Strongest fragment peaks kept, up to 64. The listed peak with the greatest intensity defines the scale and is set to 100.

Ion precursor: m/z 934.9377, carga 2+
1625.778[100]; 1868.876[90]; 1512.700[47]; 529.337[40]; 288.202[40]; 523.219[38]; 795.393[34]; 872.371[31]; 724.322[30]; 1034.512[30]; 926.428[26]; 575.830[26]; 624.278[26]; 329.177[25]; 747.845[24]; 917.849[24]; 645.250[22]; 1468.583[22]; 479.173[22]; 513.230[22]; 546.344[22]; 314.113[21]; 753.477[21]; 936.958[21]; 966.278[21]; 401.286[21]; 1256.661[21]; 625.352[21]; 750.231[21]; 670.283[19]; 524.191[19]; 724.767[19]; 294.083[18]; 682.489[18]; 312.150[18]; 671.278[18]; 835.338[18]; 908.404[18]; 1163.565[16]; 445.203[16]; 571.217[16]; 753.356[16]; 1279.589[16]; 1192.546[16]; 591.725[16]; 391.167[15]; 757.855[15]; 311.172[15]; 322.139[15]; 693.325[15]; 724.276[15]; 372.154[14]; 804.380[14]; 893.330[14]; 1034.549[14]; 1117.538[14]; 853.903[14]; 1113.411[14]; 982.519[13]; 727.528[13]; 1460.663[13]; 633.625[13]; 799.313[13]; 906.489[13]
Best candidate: ENIN[+0.9840]SFEENDFQILR 0.95
Modified residues: deamidation on N4; Monoisotopic mass: 1867.8588 Da; Intensity explained: 31%; Bond coverage: 7 of 14; Measured neutral mass: 1867.861 Da
Peak annotations:
m/z 288.202: y2
m/z 329.177: a3
m/z 401.286: y3
m/z 479.173: int. N[+0.9840]SFE
m/z 529.337: y4
m/z 747.845: y12-H2O^2
m/z 804.380: y13-H2O^2
m/z 835.338: b7
m/z 926.428: parent-NH3^2
m/z 1034.512: y8
m/z 1163.565: y9
m/z 1468.583: b12
m/z 1512.700: y12
m/z 1625.778: y13

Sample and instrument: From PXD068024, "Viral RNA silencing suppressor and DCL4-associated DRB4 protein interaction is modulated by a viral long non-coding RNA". In terms of species, the sample is from Nicotiana benthamiana. The sample: material: leaf; treatment: TurboID-EYFP-p14 (bait); extract: streptavidin enrichment of biotinylated proteins; dose: 200 µM biotin; time: 40 h post-infiltration plus 6 h biotin; method: timsTOF Pro 2, DDA. The digesting enzyme was trypsin.